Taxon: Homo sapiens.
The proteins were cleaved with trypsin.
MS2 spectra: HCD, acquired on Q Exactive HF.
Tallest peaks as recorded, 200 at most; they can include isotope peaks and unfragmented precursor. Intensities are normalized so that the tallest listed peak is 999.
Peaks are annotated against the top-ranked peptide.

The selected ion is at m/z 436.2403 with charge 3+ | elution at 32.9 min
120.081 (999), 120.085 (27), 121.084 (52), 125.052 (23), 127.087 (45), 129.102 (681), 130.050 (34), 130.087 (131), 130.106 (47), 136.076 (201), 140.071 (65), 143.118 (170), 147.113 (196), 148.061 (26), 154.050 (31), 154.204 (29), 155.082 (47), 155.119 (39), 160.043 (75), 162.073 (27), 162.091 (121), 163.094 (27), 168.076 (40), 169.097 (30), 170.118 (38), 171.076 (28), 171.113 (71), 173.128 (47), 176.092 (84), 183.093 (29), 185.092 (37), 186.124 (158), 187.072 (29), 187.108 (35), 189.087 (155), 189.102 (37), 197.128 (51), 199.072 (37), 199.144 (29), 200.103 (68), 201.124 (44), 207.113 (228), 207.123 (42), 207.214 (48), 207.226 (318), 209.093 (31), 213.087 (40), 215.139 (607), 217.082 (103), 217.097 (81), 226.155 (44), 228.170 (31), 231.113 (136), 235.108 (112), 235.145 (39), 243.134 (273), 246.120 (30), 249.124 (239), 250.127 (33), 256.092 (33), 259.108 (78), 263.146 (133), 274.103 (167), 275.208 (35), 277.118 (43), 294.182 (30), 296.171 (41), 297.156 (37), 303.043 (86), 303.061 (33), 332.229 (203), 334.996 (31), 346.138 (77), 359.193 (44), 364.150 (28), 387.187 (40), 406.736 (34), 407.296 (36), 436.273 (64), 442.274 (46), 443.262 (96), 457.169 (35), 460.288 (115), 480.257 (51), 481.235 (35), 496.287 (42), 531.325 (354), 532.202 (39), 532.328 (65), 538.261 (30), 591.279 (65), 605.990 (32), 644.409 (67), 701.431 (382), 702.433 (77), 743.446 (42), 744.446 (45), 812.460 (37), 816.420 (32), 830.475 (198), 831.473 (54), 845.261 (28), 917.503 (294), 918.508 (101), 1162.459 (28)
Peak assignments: imm. F at 120.081; imm. F iso1 at 121.084; y1-H2O at 129.102; y1-NH3 at 130.087; y1-H2O iso1 at 130.106; int(GL-CO) at 143.118; y1 at 147.113; int(GL) at 171.113; int(GK) at 186.124; int(EG) at 187.072; int(SE-CO) at 189.087; int(SE-H2O) at 199.072; int(AQ) at 200.103; int(FS-CO) at 207.113; a2 at 215.139; int(SE) at 217.082; int(FS-H2O) at 217.097; int(FS) at 235.108; b2 at 243.134; int(EF-CO) at 249.124; int(EF-CO) iso1 at 250.127; int(SEG-H2O) at 256.092; int(EF-H2O) at 259.108; int(SEG) at 274.103; y2 at 275.208; int(EF) at 277.118; y3 at 332.229; int(EFS-H2O) at 346.138; int(EFS) at 364.150; int(SEGL) at 387.187; y8-H2O++ at 406.736; y4-H2O at 442.274; y4-NH3 at 443.262; y4 at 460.288; y5 at 531.325; y5 iso1 at 532.328; y6 at 644.409; y7 at 701.431; y7 iso1 at 702.433; y8-H2O at 812.460; y8 at 830.475; y8 iso1 at 831.473; y9 at 917.503; y9 iso1 at 918.508
Proposed sequence: LEFSEGLAQGKK (confidence 99%)
Mods: none
Molecular formula: C58H95N15O19
Calculated monoisotopic mass: 1305.6929 Da
Precursor mass error: +4.7 ppm
Bond coverage: 10 of 11
Protein match: Noggin (NOG, Q13253)
Observed mass: 1305.699 Da
Residues the ladder does not order: L1-E2